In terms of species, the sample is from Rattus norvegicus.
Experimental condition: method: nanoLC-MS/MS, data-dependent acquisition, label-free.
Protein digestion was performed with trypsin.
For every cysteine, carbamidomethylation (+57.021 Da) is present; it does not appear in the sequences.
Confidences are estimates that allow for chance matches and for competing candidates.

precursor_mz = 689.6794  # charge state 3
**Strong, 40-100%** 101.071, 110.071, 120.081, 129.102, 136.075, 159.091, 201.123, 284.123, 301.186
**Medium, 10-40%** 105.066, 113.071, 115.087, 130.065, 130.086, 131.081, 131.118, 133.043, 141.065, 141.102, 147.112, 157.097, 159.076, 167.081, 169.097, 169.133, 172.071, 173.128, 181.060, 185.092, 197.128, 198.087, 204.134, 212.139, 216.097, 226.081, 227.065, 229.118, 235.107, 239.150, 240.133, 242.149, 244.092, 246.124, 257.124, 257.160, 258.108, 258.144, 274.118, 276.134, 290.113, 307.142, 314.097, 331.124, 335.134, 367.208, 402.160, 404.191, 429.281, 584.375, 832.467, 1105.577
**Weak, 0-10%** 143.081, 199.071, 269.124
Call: ASQDIGNYLSWFQQKPGK
Estimated confidence: 90%
Also possible: none
Mods: none
Monoisotopic mass: 2066.0221 Da
Precursor error: -2.8 ppm
Share of listed intensity explained: 49%
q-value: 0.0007
Neutral mass: 2066.016 Da
Order taken from the database: A1-S2, Q3-D4, I5-L9, S10-W11, F12-Q14
Annotated peaks:
imm. Q 101.07
imm. F 120.08
y1-H2O 129.10
y1-NH3 130.09
a2 131.08
imm. Y 136.08
b2-H2O 141.07
y1 147.11
b2 159.08
imm. W 159.09
y2 204.13
b3-H2O 269.12
y3 301.19
int. SQD 331.12
int. GNY 335.13
b4 402.16
int. FQQ 404.19
y4 429.28
y7 832.47
y9 1105.58